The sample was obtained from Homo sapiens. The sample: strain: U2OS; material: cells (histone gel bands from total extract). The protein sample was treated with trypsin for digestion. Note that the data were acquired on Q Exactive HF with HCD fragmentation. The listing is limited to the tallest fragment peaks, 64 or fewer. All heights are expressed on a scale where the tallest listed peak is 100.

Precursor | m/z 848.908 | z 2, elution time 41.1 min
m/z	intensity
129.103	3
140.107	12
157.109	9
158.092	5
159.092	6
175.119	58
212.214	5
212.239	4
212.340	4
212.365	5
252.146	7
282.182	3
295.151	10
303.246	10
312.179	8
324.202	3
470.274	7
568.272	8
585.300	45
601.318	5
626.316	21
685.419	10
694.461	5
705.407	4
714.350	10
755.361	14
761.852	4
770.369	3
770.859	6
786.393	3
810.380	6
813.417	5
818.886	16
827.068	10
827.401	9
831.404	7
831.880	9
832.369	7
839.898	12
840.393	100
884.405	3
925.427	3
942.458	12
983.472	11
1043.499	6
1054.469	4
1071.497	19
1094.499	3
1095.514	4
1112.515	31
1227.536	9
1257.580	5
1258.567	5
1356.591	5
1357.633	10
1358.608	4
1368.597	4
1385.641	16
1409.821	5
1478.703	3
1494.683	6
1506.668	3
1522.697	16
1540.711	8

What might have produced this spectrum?
RK(prop)EDEVEEWQHR - fairly confident, 90%

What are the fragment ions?
ion	m/z
precursor-NH3++	840.393
y1	175.119
b4	585.300
y8	1112.515
y4	626.316
b8	1071.497
b10	1385.641
b11	1522.697
y5	755.361
b7	942.458
precursor-H2O++	839.898
y7	983.472
y2-NH3	295.151
b5	714.350
y1-H2O	157.109
y9	1227.536
b4-NH3	568.272
y11	1540.711
y2	312.179
b3	470.274
imm(W)	159.092
y11++	770.859
a8	1043.499
b6	813.417
y1-NH3	158.092
y10	1356.591
b9	1257.580
b11++	761.852
b8-NH3	1054.469
y6	884.405
b2-NH3	324.202
b7-NH3	925.427
y8-H2O	1094.499

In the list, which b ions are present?
b3, b4, b5, b6, b7, b8, b9, b10 and b11.

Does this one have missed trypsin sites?
1, located after R1.

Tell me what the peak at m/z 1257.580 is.
The peak at m/z 1257.580 is the ion b9, which here means the first 9 residues (RKEDEVEEW), charge 1+.

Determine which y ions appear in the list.
y1, y2, y4, y5, y6, y7, y8, y9, y10 and y11.